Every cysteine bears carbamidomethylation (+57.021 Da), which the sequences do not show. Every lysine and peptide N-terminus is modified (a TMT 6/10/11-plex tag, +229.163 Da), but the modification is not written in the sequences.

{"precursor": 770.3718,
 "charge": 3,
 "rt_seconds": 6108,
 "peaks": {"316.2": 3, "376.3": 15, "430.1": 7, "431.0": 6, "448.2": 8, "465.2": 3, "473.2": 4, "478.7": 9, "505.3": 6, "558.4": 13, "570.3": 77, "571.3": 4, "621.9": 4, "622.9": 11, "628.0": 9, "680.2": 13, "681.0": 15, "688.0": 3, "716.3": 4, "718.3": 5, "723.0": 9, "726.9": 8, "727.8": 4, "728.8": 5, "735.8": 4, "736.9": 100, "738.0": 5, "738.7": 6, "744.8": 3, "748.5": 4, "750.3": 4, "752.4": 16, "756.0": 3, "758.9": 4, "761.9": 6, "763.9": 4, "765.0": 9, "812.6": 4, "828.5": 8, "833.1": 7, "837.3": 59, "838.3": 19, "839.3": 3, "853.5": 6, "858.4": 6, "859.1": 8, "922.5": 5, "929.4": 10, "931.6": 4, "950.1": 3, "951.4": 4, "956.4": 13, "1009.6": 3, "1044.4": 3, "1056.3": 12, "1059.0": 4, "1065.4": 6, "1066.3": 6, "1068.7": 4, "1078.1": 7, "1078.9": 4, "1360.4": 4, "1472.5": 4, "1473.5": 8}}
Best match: DEEAALADAEDIPYESSVR, 90%
Molecular formula: C95[13C]4H154N23[15N]O39; Theoretical neutral mass: 2308.0910 Da; Error: +1.1 ppm; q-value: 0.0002; Protein: Serine/threonine-protein kinase SMG1 (Smg1, Q8BKX6); Protein's organism: Mus musculus; Neutral mass: 2308.094 Da
Peak assignments: b12++ (736.9); y7+ (837.3); y7+ isotope (838.3); b9++ (558.4); b11++ (680.2); b10++ (622.9); b7+ (929.4); y4+ (448.2); y9+ (1065.4); b6+ (858.4); b12+ (1472.5); b15++ (931.6); b18-H2O++ (1059.0); b8+ (1044.4)

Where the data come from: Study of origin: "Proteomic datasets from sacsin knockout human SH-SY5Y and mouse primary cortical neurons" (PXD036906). Material from Mus musculus was analysed. For digestion, trypsin was used. MS2 fragmentation method: CID. Fragment tolerance: 0.5 m/z.